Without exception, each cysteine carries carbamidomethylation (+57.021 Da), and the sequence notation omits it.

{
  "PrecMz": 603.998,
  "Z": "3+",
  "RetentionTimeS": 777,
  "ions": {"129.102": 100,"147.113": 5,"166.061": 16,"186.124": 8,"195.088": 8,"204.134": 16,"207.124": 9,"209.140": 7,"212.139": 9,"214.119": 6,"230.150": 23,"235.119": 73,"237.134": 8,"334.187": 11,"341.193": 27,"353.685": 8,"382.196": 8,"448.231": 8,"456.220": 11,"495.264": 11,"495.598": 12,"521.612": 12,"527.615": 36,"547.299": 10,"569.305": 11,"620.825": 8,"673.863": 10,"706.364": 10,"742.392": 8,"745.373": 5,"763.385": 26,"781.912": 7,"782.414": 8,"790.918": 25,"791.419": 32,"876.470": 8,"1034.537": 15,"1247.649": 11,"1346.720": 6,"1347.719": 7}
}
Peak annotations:
129.10,y1-H2O
147.11,y1
186.12,y2-H2O
195.09,int(GH)
204.13,y2
207.12,int(PH-CO)
209.14,int(HV-CO)
212.14,b2-H2O
214.12,int(VN)
230.15,b2
235.12,int(PH)
237.13,int(HV)
334.19,int(PHV)
341.19,y3
353.69,y6 2+
382.20,y7 2+
448.23,int(PHVN)
456.22,y4
495.26,y14 3+
495.60,y14 3+ M+1
527.62,y15 3+
547.30,int(PHVNV)
569.31,y5
673.86,y13 2+
706.36,y6
742.39,y14 2+
745.37,y7-H2O
763.39,y7
781.91,y15-H2O 2+
782.41,y15-H2O 2+ M+1
790.92,y15 2+
791.42,y15 2+ M+1
876.47,y8
1034.54,y10
1247.65,y12
1346.72,y13
1347.72,y13 M+1
Suggested sequence: TKPHVNVGTIGHIDHGK - 99%
Mods: none | Calculated mass: 1808.9646 Da | Explained intensity: 95% | Bond coverage: 13 of 16 | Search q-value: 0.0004 | Species: Coprothermobacter proteolyticus | Observed mass: 1808.972 Da

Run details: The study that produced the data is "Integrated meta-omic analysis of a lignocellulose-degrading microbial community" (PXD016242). Sample details: organism: SEM1b microbial consortium (Ruminiclostridium thermocellum, Coprothermobacter proteolyticus, Methanothermobacter thermautotrophicus and others); material: cells from culture; medium: spruce cellulose medium; time: 38 h. Digestion: trypsin. Instrument: Q Exactive (fragmentation by HCD).